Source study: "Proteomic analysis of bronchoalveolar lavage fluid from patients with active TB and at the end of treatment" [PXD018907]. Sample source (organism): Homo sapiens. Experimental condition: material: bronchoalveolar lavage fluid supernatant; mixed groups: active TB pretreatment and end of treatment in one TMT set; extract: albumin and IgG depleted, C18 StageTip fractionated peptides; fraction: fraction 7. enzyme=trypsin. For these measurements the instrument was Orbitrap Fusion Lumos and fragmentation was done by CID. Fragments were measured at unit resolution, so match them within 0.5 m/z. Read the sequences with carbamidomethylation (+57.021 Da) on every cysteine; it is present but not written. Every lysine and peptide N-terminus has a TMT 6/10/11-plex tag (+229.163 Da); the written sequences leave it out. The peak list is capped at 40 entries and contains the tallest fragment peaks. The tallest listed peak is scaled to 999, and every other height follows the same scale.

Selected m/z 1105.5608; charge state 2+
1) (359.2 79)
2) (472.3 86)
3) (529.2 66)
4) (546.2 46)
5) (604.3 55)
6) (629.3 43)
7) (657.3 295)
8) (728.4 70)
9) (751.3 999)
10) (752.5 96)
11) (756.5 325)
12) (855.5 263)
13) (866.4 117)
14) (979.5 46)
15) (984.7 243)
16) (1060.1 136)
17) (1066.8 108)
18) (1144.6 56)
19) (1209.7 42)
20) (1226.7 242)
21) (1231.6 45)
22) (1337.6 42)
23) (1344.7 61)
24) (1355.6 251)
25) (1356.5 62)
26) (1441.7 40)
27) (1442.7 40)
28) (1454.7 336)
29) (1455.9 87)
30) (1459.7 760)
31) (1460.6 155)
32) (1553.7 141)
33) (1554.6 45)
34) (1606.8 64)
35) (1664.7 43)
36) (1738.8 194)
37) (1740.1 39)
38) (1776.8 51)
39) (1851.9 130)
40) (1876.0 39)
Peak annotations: 604.3 is y_5, 751.3 is y_6 +F, 866.4 is y_7 +D, 979.5 is y_8 +L, 1226.7 is y_10 +CS, 1355.6 is y_11 +E, 1454.7 is y_12 +V, 1553.7 is y_13 +V, 1738.8 is y_15 +GQ, 1851.9 is y_16 +L, 359.2 is b_1 +E, 472.3 is b_2 +L, 657.3 is b_4 +GQ, 756.5 is b_5 +V, 855.5 is b_6 +V, 984.7 is b_7 +E, 1144.6 is b_8 +C, 1231.6 is b_9 +S, 1344.7 is b_10 +L, 1459.7 is b_11 +D, 1606.8 is b_12 +F, 1776.8 is b_14 +GL, 1876.0 is b_15 +V, 1337.6 is y_11-18, 1664.7 is y_14-17, 1441.7 is b_11-18, 1442.7 is b_11-17, 629.3 is a_4, 752.5 is y_6 isotope, 1356.5 is y_11 isotope, 1455.9 is y_12 isotope, 1460.6 is b_11 isotope, 1554.6 is y_13 isotope
Candidate sequences:
1. ELGQVVECSLDFGLVCR [very high, 99%]
Molecular formula: C92[13C]4H157N24[15N]O30S2 | Monoisotopic mass: 2209.1074 Da | Error: -0.2 ppm | Matched intensity: 92% | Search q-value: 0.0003 | Protein match: Mucin-5B (MUC5B, Q9HC84) | Organism: Homo sapiens | Neutral mass: 2209.107 Da